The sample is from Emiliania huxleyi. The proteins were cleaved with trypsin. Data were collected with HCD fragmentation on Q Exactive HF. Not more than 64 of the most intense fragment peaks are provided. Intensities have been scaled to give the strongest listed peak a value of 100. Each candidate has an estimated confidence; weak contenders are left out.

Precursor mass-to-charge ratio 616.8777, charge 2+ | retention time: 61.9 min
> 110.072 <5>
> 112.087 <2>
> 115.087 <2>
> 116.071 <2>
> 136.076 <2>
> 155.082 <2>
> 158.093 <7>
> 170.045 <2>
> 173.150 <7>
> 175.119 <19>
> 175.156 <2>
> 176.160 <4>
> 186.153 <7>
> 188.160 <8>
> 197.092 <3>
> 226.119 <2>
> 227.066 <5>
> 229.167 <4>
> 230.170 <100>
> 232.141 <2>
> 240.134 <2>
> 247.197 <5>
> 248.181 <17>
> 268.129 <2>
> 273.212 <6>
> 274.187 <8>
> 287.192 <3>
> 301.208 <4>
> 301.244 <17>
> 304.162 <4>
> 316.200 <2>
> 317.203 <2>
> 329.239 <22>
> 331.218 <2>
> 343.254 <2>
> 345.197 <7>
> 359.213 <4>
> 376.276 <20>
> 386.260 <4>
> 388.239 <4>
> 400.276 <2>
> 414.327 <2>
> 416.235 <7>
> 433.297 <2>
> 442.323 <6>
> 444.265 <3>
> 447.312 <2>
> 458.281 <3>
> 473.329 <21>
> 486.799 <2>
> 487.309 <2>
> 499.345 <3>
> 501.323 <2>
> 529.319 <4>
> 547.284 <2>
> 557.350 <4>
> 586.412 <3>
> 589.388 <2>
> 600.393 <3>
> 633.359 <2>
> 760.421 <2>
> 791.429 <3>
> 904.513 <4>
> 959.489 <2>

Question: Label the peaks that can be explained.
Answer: {"230.170": "tag ion", "329.239": "b1", "473.329": "y2", "376.276": "y1", "301.244": "a1", "442.323": "b2", "904.513": "y6", "791.429": "y5", "600.393": "b4", "499.345": "b3", "633.359": "y3", "414.327": "a2", "760.421": "b5"}

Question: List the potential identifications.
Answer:
- (tmt)-VIGTC(cam)PK(tmt) (99%)